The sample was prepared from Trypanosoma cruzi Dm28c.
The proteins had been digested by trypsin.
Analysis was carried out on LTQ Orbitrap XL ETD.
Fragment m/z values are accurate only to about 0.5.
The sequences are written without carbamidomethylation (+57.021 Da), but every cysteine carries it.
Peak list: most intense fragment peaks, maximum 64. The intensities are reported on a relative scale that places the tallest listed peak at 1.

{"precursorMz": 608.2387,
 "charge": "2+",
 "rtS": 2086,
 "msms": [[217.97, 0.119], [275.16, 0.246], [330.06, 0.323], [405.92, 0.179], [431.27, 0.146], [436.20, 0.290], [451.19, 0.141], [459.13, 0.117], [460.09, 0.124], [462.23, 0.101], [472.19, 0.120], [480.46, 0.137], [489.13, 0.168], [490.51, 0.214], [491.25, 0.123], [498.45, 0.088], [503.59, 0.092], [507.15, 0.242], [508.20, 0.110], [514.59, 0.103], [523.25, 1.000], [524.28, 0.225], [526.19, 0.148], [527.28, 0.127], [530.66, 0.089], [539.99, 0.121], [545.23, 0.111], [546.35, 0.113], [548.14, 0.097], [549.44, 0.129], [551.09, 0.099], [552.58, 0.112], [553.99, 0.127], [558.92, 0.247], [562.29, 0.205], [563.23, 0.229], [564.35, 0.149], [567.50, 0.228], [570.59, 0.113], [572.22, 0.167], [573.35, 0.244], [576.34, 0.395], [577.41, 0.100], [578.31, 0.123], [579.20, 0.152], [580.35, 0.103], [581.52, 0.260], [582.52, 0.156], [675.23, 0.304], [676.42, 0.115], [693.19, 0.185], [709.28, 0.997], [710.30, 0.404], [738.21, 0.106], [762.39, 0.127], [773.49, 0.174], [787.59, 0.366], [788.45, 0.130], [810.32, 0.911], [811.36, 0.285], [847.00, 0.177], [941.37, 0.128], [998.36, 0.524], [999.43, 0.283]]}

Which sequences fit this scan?
- GCGMTWSNM(+15.99)R, probability 99%

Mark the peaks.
[(436.20, "y3"), (523.25, "y4"), (709.28, "y5"), (810.32, "y6"), (941.37, "y7"), (998.36, "y8"), (217.97, "b2"), (275.16, "b3"), (507.15, "b5"), (693.19, "b6"), (489.13, "b5-H2O"), (675.23, "b6-H2O"), (508.20, "b5 isotope"), (524.28, "y4 isotope"), (676.42, "b6-H2O isotope"), (710.30, "y5 isotope"), (811.36, "y6 isotope"), (999.43, "y8 isotope")]

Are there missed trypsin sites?
No.

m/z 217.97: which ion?
The peak at m/z 217.97 is assigned to b2, which represents the first 2 residues (GC), charge 1+.

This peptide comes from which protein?
Fatty acid elongase 1 (ELO1, Q4DUK7), residues 239 to 248.